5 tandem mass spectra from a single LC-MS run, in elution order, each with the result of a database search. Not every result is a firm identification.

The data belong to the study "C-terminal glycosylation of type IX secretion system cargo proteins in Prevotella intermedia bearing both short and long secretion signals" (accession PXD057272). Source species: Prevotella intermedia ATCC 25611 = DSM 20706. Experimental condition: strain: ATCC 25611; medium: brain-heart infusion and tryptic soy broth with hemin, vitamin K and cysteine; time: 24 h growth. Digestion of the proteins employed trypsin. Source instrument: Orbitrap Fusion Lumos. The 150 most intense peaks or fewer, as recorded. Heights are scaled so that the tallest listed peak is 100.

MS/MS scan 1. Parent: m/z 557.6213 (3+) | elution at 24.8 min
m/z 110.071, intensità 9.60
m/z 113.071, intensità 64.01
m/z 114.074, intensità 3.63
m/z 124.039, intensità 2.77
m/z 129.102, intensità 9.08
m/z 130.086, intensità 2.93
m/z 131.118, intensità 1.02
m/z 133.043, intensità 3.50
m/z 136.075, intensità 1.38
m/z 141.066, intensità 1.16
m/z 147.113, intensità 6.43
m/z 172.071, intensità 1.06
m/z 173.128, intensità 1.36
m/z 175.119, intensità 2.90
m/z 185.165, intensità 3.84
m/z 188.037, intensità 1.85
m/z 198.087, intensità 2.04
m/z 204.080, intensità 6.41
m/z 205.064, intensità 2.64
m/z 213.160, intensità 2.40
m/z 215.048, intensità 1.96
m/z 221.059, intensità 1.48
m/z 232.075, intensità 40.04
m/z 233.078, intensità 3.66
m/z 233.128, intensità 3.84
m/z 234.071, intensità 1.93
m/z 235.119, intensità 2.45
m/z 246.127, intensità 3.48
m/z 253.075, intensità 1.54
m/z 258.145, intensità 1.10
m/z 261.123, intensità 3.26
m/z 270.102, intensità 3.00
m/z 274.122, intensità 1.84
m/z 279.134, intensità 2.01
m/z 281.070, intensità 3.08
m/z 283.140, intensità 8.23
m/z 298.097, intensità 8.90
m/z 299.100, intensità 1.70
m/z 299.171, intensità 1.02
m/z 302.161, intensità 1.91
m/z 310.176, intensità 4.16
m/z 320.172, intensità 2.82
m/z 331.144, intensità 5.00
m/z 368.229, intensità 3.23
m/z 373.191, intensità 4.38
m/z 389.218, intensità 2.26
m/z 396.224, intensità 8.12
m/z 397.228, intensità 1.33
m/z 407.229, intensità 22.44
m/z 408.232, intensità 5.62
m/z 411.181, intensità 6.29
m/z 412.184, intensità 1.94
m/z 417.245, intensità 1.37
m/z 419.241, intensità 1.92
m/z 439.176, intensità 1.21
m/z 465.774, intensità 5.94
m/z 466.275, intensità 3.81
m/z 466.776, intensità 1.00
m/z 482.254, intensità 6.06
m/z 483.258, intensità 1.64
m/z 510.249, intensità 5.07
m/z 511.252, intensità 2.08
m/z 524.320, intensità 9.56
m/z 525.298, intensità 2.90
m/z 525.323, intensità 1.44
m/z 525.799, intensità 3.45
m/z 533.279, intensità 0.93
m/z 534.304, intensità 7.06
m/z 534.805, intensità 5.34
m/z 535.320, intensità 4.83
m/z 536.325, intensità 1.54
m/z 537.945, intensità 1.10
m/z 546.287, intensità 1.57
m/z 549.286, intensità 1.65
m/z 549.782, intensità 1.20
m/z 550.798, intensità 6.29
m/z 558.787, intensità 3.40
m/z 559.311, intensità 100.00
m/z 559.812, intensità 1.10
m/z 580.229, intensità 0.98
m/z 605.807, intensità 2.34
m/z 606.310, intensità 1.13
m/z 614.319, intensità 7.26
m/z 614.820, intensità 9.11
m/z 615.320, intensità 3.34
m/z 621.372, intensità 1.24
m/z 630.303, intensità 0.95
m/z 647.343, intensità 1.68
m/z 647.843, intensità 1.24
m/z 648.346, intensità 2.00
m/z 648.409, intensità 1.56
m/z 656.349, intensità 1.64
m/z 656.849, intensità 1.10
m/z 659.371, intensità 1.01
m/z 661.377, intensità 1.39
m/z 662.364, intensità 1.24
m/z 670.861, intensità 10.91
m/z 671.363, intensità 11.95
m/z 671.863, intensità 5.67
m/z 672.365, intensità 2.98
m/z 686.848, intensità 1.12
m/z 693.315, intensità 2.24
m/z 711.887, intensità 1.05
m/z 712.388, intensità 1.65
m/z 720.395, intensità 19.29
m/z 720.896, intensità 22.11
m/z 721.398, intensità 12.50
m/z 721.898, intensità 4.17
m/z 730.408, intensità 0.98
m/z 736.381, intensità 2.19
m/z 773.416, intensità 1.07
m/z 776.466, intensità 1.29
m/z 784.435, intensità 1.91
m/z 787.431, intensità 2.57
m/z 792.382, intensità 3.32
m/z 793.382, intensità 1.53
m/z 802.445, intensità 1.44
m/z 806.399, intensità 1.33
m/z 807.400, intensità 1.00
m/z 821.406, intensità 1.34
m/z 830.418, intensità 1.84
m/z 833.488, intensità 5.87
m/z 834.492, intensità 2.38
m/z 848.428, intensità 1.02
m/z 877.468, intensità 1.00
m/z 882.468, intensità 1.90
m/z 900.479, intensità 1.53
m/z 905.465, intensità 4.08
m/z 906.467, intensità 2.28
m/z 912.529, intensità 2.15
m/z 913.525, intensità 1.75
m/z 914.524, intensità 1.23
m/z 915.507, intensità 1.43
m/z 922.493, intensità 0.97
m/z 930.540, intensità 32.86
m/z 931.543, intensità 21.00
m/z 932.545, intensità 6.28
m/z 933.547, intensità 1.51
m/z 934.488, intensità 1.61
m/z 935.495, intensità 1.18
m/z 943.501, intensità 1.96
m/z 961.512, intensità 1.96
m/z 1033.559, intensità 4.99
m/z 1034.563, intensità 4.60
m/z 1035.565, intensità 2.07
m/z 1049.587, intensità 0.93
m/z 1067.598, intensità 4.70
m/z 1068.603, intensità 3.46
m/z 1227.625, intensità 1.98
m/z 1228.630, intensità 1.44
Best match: [+43.0058]-GMVLC[+57.0215]HPGQIKPYK
Chance of being right: 80%
Other candidates: anything else (20%)
Peak identities: y(1) +K at 147.113 | y(2) +Y at 310.176 | y(3) +P at 407.229 | y(4) +K at 535.320 | y(5) +I at 648.409 | y(6) +Q at 776.466 | y(7) +G at 833.488 | y(7)^2 at 417.245 | y(8) +P at 930.540 | y(8)^2 at 465.774 | y(9) +H at 1067.598 | y(9)^2 at 534.304 | y(10) +C[+57.0215] at 1227.625 | y(10)^2 at 614.319 | y(11)^2 +L at 670.861 | y(12)^2 +V at 720.395 | b(2) +[+43.0058]-GM at 232.075 | b(3) +V at 331.144 | y(1)-H2O at 129.102 | y(1)-NH3 at 130.086 | y(3)-H2O at 389.218 | y(10)-NH3^2 at 605.807 | y(12)-NH3^2 at 711.887 | a(2) at 204.080 | internal PGQ at 283.140 | internal GQI at 299.171 | internal VLC[+57.0215] at 373.191 | internal PGQI at 396.224 | internal LC[+57.0215]H at 411.181 | internal VLC[+57.0215]H at 510.249 | internal PGQIK at 524.320 | internal PGQIKP at 621.372 | imm(H) at 110.071 | imm(C(cam)) at 133.043 | imm(Y) at 136.075 | b(2) M+1 at 233.078 | internal PGQI M+1 at 397.228 | y(3) M+1 at 408.232 | internal LC[+57.0215]H M+1 at 412.184 | y(8)^2 M+1 at 466.275 | y(8)^2 M+2 at 466.776 | internal VLC[+57.0215]H M+1 at 511.252 | internal PGQIK M+1 at 525.323 | y(9)^2 M+1 at 534.805 | y(4) M+1 at 536.325 | y(10)-NH3^2 M+1 at 606.310 | y(10)^2 M+1 at 614.820 | y(10)^2 M+2 at 615.320 | y(11)^2 M+1 at 671.363 | y(11)^2 M+2 at 671.863 | y(11)^2 M+3 at 672.365 | y(12)-NH3^2 M+1 at 712.388 | y(12)^2 M+1 at 720.896 | y(12)^2 M+2 at 721.398 | y(12)^2 M+3 at 721.898 | y(7) M+1 at 834.492 | y(8) M+1 at 931.543 | y(8) M+2 at 932.545 | y(8) M+3 at 933.547 | y(9) M+1 at 1068.603 | y(10) M+1 at 1228.630

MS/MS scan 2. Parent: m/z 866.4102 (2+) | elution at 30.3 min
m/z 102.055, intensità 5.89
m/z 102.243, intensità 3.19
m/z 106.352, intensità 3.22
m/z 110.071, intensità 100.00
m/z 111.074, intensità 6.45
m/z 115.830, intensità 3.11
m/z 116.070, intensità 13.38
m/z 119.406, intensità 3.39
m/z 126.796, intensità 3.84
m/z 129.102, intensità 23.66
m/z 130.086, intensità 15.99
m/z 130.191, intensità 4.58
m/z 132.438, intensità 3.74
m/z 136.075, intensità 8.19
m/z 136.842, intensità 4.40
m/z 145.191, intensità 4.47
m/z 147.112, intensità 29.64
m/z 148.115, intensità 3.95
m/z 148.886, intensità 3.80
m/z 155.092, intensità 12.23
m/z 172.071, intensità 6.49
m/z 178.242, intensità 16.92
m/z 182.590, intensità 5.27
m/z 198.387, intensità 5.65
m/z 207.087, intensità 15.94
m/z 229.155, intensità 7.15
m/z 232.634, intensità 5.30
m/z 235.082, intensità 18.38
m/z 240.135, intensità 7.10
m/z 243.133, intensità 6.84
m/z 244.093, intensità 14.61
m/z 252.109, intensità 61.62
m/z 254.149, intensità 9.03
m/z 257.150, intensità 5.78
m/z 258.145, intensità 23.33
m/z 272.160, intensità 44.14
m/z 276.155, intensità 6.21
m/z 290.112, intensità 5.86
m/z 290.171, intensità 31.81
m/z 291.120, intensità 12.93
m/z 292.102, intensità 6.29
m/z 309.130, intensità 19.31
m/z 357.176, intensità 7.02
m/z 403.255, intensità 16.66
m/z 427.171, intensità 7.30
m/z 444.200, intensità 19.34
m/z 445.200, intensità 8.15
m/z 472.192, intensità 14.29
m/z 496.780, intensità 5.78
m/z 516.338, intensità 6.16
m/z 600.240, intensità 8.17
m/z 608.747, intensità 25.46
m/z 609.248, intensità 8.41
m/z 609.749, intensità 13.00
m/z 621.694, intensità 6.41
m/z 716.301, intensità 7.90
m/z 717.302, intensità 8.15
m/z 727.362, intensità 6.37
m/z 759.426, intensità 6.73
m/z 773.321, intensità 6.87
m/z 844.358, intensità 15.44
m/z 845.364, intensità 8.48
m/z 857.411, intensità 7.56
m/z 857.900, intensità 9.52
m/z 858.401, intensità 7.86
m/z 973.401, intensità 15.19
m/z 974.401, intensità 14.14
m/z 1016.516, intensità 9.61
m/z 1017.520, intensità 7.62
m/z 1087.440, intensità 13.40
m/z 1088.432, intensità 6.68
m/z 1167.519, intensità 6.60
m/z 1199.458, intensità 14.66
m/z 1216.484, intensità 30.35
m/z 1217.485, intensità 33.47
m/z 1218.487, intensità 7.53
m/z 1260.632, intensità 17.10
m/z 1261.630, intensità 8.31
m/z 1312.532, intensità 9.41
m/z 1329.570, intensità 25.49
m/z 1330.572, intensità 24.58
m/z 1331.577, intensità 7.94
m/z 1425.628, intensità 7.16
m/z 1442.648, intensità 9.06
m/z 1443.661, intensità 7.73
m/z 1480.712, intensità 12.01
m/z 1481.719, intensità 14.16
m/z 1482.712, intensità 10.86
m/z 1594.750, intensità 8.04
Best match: HNGYTE[+14.0157]GAENELIE[+14.0157]K
Chance of being right: 90%
Modified residues: methylation on E6 and methylation on E14
Error: -3.1 ppm
Peak identities: y(1) +K at 147.112 | y(2) +E[+14.0157] at 290.171 | y(3) +I at 403.255 | y(4) +L at 516.338 | y(6) +NE at 759.426 | y(9) +GAE at 1016.516 | y(11) +TE[+14.0157] at 1260.632 | y(13) +GY at 1480.712 | y(14) +N at 1594.750 | b(2) +HN at 252.109 | b(3) +G at 309.130 | b(4) +Y at 472.192 | b(6) +TE[+14.0157] at 716.301 | b(7) +G at 773.321 | b(8) +A at 844.358 | b(9) +E at 973.401 | b(10) +N at 1087.440 | b(11) +E at 1216.484 | b(11)^2 at 608.747 | b(12) +L at 1329.570 | b(13) +I at 1442.648 | y(1)-H2O at 129.102 | y(1)-NH3 at 130.086 | y(2)-H2O at 272.160 | b(2)-NH3 at 235.082 | b(3)-H2O at 291.120 | b(3)-NH3 at 292.102 | b(11)-NH3 at 1199.458 | b(12)-NH3 at 1312.532 | b(13)-NH3 at 1425.628 | a(4) at 444.200 | precursor-H2O^2 at 857.411 | precursor-NH3^2 at 857.900 | internal NG at 172.071 | internal IE[+14.0157]-CO at 229.155 | internal EL at 243.133 | internal EN at 244.093 | internal IE[+14.0157] at 257.150 | internal NEL at 357.176 | imm(E) at 102.055 | imm(H) at 110.071 | imm(Y) at 136.075 | imm(H) M+1 at 111.074 | y(1) M+1 at 148.115 | a(4) M+1 at 445.200 | b(11)^2 M+1 at 609.248 | b(8) M+1 at 845.364 | precursor-NH3^2 M+1 at 858.401 | b(9) M+1 at 974.401 | y(9) M+1 at 1017.520 | b(11) M+1 at 1217.485 | b(11) M+2 at 1218.487 | y(11) M+1 at 1261.630 | b(12) M+1 at 1330.572 | b(12) M+2 at 1331.577 | b(13) M+1 at 1443.661 | y(13) M+1 at 1481.719 | y(13) M+2 at 1482.712

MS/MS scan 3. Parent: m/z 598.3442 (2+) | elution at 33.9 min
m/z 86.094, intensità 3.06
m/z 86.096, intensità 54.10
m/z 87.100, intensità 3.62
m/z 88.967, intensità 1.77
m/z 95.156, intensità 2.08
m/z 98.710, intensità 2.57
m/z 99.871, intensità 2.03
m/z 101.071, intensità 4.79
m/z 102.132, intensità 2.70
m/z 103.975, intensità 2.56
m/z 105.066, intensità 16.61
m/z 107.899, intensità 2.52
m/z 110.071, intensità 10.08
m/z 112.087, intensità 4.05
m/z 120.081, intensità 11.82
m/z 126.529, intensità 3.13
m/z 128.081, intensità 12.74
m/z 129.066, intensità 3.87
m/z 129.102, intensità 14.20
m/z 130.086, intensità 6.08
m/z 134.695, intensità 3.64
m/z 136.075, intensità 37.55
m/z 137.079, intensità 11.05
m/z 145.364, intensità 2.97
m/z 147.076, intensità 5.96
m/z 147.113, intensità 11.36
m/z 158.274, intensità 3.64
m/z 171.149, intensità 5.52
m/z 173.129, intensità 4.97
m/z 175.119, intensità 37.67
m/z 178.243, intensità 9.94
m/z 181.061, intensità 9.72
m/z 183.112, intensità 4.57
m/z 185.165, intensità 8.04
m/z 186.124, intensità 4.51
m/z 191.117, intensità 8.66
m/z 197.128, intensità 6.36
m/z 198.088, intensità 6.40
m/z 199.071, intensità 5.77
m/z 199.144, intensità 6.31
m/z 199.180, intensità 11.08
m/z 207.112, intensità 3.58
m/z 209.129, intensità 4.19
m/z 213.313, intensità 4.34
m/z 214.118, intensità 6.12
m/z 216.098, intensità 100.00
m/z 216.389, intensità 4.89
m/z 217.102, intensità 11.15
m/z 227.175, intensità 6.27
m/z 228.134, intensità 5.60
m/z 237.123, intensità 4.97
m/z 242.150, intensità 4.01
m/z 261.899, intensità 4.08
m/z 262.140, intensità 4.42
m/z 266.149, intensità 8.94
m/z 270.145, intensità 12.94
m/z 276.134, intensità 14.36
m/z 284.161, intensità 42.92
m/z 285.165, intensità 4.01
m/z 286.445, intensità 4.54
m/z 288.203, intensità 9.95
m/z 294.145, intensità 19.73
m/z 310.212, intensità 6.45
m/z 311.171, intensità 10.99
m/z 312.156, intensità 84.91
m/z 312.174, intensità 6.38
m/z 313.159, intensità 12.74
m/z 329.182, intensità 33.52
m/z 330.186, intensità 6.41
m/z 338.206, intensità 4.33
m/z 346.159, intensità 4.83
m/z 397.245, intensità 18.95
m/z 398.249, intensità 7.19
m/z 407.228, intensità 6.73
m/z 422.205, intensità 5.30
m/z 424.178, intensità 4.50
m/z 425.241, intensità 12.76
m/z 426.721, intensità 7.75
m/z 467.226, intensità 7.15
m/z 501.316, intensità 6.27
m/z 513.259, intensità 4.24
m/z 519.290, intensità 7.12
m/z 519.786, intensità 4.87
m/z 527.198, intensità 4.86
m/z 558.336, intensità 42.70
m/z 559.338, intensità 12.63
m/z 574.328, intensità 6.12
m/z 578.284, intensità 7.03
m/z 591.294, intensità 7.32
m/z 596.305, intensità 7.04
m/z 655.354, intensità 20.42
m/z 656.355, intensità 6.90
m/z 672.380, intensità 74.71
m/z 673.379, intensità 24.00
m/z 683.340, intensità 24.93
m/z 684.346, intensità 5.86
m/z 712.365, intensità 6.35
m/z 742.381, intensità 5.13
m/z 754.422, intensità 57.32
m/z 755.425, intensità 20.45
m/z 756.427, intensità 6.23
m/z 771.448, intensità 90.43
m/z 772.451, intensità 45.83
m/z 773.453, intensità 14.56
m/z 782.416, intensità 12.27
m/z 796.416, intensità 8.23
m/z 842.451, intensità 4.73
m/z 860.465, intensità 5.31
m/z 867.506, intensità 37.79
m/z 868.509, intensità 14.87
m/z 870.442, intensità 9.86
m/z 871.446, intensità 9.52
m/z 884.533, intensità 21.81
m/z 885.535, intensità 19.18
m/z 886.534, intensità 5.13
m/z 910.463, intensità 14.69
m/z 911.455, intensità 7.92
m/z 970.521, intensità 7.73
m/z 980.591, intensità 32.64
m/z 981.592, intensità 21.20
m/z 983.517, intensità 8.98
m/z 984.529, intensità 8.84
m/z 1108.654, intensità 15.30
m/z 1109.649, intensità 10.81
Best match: no reliable match

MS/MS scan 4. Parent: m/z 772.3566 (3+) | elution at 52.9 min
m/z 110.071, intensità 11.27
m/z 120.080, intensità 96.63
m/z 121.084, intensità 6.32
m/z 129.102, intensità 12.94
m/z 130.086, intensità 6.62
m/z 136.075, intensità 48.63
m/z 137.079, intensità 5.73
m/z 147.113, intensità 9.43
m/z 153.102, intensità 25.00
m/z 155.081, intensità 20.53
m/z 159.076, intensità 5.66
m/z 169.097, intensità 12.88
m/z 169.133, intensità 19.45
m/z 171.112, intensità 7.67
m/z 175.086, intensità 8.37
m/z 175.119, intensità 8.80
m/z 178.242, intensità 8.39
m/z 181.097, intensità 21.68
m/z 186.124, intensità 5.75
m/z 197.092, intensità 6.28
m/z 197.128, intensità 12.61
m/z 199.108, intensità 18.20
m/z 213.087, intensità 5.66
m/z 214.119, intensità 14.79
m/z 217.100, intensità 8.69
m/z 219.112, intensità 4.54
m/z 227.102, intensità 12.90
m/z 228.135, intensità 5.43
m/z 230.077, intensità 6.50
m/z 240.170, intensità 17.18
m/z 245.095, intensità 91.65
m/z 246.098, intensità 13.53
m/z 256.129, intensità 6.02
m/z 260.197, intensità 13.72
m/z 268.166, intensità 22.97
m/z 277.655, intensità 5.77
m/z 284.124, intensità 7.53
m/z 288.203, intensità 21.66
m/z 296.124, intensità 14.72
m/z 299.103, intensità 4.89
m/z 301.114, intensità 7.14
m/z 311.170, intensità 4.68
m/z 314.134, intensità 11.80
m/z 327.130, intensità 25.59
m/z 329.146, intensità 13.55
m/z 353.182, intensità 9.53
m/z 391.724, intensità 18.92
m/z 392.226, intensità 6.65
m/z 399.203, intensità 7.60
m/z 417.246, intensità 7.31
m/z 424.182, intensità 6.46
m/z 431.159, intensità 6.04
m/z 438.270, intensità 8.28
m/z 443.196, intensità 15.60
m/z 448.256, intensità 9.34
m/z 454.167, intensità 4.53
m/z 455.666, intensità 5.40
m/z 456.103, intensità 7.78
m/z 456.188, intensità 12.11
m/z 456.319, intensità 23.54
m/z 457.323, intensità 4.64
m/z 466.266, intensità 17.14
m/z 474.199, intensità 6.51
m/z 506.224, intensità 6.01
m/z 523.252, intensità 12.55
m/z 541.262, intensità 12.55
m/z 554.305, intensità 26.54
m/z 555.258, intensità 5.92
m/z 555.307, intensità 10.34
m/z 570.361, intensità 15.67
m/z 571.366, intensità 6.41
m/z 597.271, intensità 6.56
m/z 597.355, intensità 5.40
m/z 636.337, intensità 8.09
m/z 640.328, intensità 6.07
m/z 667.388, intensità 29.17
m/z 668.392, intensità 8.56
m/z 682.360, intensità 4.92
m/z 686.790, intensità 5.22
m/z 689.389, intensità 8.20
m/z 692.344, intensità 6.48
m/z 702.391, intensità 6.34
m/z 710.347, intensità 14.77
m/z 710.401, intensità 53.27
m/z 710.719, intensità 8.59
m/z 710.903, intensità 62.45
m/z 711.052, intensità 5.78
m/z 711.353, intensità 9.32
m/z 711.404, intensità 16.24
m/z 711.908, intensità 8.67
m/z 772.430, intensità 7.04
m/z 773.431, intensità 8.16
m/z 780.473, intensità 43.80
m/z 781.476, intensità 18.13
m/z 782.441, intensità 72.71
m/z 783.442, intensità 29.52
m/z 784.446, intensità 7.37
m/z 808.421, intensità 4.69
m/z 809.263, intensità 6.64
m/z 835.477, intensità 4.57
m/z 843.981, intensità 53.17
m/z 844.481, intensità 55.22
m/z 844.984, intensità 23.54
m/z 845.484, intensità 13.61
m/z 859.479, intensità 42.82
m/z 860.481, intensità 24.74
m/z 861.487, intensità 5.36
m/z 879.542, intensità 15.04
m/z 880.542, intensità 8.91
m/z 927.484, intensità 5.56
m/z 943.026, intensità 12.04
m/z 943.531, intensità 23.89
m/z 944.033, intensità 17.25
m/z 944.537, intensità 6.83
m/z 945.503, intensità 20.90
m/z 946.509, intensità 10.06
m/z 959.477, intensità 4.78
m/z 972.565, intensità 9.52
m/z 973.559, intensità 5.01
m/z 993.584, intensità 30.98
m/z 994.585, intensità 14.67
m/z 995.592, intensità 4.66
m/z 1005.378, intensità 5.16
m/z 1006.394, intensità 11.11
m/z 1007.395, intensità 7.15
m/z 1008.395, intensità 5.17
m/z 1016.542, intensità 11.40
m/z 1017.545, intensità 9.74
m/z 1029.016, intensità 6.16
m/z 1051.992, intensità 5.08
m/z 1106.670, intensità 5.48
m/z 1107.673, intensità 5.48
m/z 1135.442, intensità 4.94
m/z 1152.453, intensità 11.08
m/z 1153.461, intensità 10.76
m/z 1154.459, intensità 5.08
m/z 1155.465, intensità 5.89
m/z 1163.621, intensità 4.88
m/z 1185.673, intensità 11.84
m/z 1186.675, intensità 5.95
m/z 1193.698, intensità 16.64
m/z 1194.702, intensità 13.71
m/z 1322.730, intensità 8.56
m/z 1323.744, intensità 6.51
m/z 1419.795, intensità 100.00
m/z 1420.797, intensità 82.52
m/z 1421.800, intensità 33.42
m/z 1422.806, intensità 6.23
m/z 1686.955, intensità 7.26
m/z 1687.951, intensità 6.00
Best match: VNDANIEPVFFAYPDNPVLK plus an iron(III) ion in place of three protons (+52.911 Da), site not determined
Chance of being right: 90%
Peak identities: y(1) +K at 147.113 | y(2) +L at 260.197 | y(4) +PV at 456.319 | y(5) +N at 570.361 | y(7) +PD at 782.441 | y(7)^2 at 391.724 | y(8) +Y at 945.503 | y(9) +A at 1016.542 | b(2) +VN at 214.119 | b(3) +D at 329.146 | b(7) at 809.263 | b(9) +PV at 1005.378 | b(10) +F at 1152.453 | y(1)-H2O at 129.102 | y(1)-NH3 at 130.086 | b(2)-NH3 at 197.092 | a(2) at 186.124 | internal NDA at 301.114 | internal NPV at 311.170 | internal PDN at 327.130 | internal PDNP at 424.182 | internal PDNPV at 523.252 | internal PDNPVL at 636.337 | imm(F) at 120.080 | imm(Y) at 136.075 | imm(F) M+1 at 121.084 | imm(Y) M+1 at 137.079 | y(7)^2 M+1 at 392.226 | y(4) M+1 at 457.323 | y(5) M+1 at 571.366 | y(7) M+1 at 783.442 | y(7) M+2 at 784.446 | y(8) M+1 at 946.509 | y(9) M+1 at 1017.545 | b(10) M+1 at 1153.461 | b(10) M+2 at 1154.459 | b(10) M+3 at 1155.465

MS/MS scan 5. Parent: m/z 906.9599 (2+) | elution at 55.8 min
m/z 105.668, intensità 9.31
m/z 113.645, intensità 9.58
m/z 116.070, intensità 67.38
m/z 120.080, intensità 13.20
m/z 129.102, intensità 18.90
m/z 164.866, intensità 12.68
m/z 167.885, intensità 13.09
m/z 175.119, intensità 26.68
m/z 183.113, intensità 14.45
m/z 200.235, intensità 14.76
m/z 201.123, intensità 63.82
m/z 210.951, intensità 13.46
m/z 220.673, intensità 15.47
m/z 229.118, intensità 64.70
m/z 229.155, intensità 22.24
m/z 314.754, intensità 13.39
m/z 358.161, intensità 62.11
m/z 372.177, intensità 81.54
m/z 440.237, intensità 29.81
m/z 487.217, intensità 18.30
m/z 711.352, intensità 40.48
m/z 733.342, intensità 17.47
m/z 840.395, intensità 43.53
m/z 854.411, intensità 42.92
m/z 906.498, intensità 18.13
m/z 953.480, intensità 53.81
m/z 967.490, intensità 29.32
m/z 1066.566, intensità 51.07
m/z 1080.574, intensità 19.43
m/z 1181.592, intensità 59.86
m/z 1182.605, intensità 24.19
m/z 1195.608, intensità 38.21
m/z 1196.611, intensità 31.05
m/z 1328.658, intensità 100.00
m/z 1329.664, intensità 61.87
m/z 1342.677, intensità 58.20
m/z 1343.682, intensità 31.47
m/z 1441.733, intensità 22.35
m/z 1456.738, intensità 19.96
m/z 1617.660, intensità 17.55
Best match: DLE[+14.0157]IFDLIEQE[+14.0157]HQR
Chance of being right: 75%
Other candidates: DLEIFDLIE[+14.0157]QE[+14.0157]HQR (10%); anything else (15%)
The fragments leave the site open.
Taxon: Prevotella intermedia
Peak identities for the first candidate: y(1) +R at 175.119 | y(3) +HQ at 440.237 | y(5) +QE[+14.0157] at 711.352 | y(6) +E at 840.395 | y(7) +I at 953.480 | y(8) +L at 1066.566 | y(9) +D at 1181.592 | y(10) +F at 1328.658 | y(11) +I at 1441.733 | b(2) +DL at 229.118 | b(3) +E[+14.0157] at 372.177 | a(2) at 201.123 | imm(F) at 120.080 | y(9) M+1 at 1182.605 | y(10) M+1 at 1329.664